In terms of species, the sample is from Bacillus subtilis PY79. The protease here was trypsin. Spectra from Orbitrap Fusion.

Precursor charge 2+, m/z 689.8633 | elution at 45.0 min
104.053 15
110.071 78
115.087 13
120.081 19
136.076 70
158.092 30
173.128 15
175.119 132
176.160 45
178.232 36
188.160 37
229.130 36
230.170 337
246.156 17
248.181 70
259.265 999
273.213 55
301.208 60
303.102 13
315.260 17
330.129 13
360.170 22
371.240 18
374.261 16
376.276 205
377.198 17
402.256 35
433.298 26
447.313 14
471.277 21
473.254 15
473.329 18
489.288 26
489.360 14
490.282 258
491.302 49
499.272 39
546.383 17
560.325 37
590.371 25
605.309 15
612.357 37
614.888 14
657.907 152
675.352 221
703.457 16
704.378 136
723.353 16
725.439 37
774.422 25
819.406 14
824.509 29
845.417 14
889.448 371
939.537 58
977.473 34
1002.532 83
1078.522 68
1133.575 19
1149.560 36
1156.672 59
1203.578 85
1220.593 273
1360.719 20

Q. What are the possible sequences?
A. [TMT6plex]-ATSADVDLMAR
Match probability: 0.99

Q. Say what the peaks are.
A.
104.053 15 M immonium
110.071 78 ?
115.087 13 ?
120.081 19 ?
136.076 70 ?
158.092 30 y1-NH3
173.128 15 ?
175.119 132 y1
176.160 45 ?
178.232 36 ?
188.160 37 ?
229.130 36 y2-NH3
230.170 337 intact tag
246.156 17 y2
248.181 70 ?
259.265 999 ?
273.213 55 a1
301.208 60 b1
303.102 13 ?
315.260 17 ?
330.129 13 DVD internal
360.170 22 y3-NH3
371.240 18 ?
374.261 16 a2
376.276 205 ?
377.198 17 y3
402.256 35 b2
433.298 26 ?
447.313 14 ?
471.277 21 b3-H2O
473.254 15 y4-NH3
473.329 18 ?
489.288 26 b3
489.360 14 ?
490.282 258 y4
491.302 49 ?
499.272 39 ?
546.383 17 ?
560.325 37 b4
590.371 25 ?
605.309 15 y5
612.357 37 ?
614.888 14 ?
657.907 152 ?
675.352 221 b5
703.457 16 ?
704.378 136 y6
723.353 16 ?
725.439 37 ?
774.422 25 b6
819.406 14 y7
824.509 29 ?
845.417 14 ?
889.448 371 b7
939.537 58 ?
977.473 34 y9
1002.532 83 b8
1078.522 68 y10
1133.575 19 b9
1149.560 36 ?
1156.672 59 ?
1203.578 85 ?
1220.593 273 ?
1360.719 20 ?

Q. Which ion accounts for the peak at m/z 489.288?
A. Assignment for m/z 489.288: b3, i.e. the first 3 residues (ATS), charge 1+.

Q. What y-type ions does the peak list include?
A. y1, y2, y3, y4, y5, y6, y7, y9 and y10.